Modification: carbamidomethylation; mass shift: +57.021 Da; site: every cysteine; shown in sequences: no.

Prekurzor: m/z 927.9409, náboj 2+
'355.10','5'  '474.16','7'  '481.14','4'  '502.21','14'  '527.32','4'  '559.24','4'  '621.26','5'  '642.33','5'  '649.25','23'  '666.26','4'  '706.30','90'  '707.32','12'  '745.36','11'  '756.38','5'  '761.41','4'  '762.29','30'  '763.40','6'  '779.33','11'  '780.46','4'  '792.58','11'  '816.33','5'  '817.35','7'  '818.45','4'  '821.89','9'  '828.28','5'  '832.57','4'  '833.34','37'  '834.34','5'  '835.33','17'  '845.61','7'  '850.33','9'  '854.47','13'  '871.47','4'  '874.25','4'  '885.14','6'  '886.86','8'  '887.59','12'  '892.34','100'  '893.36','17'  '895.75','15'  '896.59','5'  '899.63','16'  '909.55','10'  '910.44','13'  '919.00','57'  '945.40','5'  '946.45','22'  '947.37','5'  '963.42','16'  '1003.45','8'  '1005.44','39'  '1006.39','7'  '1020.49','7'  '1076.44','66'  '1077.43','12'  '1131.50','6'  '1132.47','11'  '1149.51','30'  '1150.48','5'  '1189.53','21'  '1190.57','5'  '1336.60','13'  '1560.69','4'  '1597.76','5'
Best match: QENFFIALGEPKWM(+15.99)E (0.99)
Elemental formula: C86H123N19O25S
Monoisotopic mass: 1853.8658 Da
Intensity explained: 82%
Bonds covered: 11 of 14
Peptide ends: one end was not made by the enzyme
Annotation: b3-NH3 = 355.10; y3 = 481.14; b4-NH3 = 502.21; b5-NH3 = 649.25; b5 = 666.26; y5 = 706.30; y5 isotope = 707.32; b6-H2O = 761.41; b6-NH3 = 762.29; b6-NH3 isotope = 763.40; b6 = 779.33; b6 isotope = 780.46; y6-H2O = 817.35; y6-H2O isotope = 818.45; b7-NH3 = 833.34; b7-NH3 isotope = 834.34; y6 = 835.33; b7 = 850.33; b14 2+ = 854.47; y7-H2O = 874.25; y7 = 892.34; y7 isotope = 893.36; precursor-H2O 2+ = 919.00; b8-H2O = 945.40; b8-NH3 = 946.45; b8-NH3 isotope = 947.37; b8 = 963.42; b9-NH3 = 1003.45; y8 = 1005.44; y8 isotope = 1006.39; b9 = 1020.49; y9 = 1076.44; y9 isotope = 1077.43; b10-H2O = 1131.50; b10-NH3 = 1132.47; b10 = 1149.51; b10 isotope = 1150.48; y10 = 1189.53; y10 isotope = 1190.57; y11 = 1336.60; b13 = 1560.69; y13 = 1597.76

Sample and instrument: Sample details: run type: standard; material: synthetic tryptic peptide pool. Measured on Orbitrap Fusion ETD (CID). Fragment m/z values are accurate only to about 0.5. No biological sample was used; the peptides were synthesised.